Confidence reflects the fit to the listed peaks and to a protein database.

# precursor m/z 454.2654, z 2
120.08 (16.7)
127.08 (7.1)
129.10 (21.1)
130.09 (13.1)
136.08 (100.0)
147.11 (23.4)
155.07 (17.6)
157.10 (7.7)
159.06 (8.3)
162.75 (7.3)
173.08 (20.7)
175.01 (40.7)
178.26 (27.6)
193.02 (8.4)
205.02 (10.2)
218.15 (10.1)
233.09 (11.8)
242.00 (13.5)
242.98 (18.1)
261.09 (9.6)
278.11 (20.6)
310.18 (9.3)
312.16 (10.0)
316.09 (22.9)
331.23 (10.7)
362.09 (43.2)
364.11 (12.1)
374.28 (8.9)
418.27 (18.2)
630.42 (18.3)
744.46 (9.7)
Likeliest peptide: YNVLSLAK
Confidence: confident, 99%
Could also be: none close
Modifications: none; Molecular formula: C42H70N10O12; Monoisotopic mass: 906.5175 Da; Precursor mass error: -1.3 ppm; Share of listed intensity explained: 44%; Bonds covered: 6 of 7; Neutral mass: 906.516 Da
Peaks accounted for:
- 136.08: imm(Y)
- 147.11: y1
- 129.10: y1-H2O
- 278.11: b2
- 630.42: y6
- 418.27: y4
- 130.09: y1-NH3
- 331.23: y3
- 218.15: y2
- 744.46: y7
- 261.09: b2-NH3

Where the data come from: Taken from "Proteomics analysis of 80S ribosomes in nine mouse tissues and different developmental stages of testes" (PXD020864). Species sampled: Mus musculus. Recorded for this sample: material: testis; time: 4 weeks postnatal; extract: 80S ribosome (monosome) proteins. Protease used: trypsin. Instrument: Orbitrap Fusion Lumos (fragmentation by HCD).